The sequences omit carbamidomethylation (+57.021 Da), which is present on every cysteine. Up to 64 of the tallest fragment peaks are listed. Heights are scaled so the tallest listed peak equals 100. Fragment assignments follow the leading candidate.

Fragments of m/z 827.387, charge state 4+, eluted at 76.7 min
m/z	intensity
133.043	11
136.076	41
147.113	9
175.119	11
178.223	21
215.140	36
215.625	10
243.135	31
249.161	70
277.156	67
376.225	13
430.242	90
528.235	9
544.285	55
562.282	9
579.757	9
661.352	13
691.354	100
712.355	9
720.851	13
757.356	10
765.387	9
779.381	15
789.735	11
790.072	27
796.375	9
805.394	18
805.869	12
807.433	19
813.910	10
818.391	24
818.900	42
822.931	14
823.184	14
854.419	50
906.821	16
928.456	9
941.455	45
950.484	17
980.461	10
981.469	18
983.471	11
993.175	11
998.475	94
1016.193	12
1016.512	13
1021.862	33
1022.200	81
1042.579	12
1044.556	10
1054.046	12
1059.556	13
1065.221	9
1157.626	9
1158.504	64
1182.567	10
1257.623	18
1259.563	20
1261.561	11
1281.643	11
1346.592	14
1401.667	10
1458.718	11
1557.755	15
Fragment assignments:
ion	m/z
y1	175.12
y4	430.24
y4^2	215.63
y5	544.29
y6	691.35
y7	854.42
y8	941.46
y9	998.48
y10	1158.50
y10^2	579.76
y11	1259.56
y12	1346.59
b2	277.16
b3	376.23
b5	562.28
b6	661.35
b11	1257.62
b13	1401.67
b14	1458.72
b15	1557.76
b15^2	779.38
y9-H2O	980.46
b14-H2O^2	720.85
b16-H2O^2	813.91
b19-H2O^2	928.46
a2	249.16
Imm-C(cam)	133.04
Imm-Y	136.08
Ranking:
1) IYVDAVINHMTGSGVSAGTSSTCGSYFNPGTR (very strong)
Chemical formula: C140H216N40O49S2
Share of listed intensity explained: 59%
Cleavages seen: 18 of 31
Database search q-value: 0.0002

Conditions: Proteolytic enzyme: trypsin. Mass spectrometer: Orbitrap Fusion Lumos. Fragmentation method: HCD.